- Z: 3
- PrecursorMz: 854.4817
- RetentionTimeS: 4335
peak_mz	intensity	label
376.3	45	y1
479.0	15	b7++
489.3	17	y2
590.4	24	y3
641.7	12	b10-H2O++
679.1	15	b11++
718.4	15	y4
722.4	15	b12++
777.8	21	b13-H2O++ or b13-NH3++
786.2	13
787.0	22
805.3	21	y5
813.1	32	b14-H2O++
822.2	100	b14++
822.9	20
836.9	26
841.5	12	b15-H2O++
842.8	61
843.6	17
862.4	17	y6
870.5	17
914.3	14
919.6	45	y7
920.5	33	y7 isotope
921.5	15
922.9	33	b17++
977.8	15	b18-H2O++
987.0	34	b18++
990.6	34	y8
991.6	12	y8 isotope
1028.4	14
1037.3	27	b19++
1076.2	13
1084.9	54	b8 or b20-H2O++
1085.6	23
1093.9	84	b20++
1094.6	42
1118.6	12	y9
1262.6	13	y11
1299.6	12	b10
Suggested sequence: K[+229.1629]TAAELLQSQGSQAGGSQTLK[+229.1629] (75%); or [+229.1629]-KTAAELLQSQGSQAGGSQTLK[+229.1629] (25%)
The site of the modification is ambiguous.
Protein: Septin-6 (SEPTIN6, Q14141)
Protein positions: 400-420
Taxon: Homo sapiens
Measured neutral mass: 2560.423 Da

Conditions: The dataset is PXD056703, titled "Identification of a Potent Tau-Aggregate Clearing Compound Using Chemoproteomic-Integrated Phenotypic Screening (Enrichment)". The sample comes from Homo sapiens. Conditions of this sample: strain: SH-SY5Y; material: cell lysate; extract: streptavidin enrichment of probe-labelled proteins. Digestion was done with trypsin. MS2 spectra: CID, acquired on Orbitrap Fusion Lumos. Fragment m/z values are accurate only to about 0.5.